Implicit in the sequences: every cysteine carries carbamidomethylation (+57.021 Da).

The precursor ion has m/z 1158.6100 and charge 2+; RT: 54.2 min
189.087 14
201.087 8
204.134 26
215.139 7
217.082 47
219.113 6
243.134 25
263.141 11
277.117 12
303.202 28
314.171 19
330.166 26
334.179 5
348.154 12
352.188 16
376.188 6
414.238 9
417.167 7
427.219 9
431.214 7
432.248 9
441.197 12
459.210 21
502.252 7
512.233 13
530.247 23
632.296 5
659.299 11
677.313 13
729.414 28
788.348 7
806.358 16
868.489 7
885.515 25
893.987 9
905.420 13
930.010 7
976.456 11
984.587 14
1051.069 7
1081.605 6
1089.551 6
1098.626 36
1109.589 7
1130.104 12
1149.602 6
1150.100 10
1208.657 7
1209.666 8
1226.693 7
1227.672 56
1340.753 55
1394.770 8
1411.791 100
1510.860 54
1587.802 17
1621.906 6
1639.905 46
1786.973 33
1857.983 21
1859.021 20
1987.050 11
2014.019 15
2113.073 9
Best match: unassigned
Observed mass: 2315.205 Da

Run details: The sample: method: data-dependent acquisition. The digesting enzyme was trypsin. MS2 fragmentation method: HCD.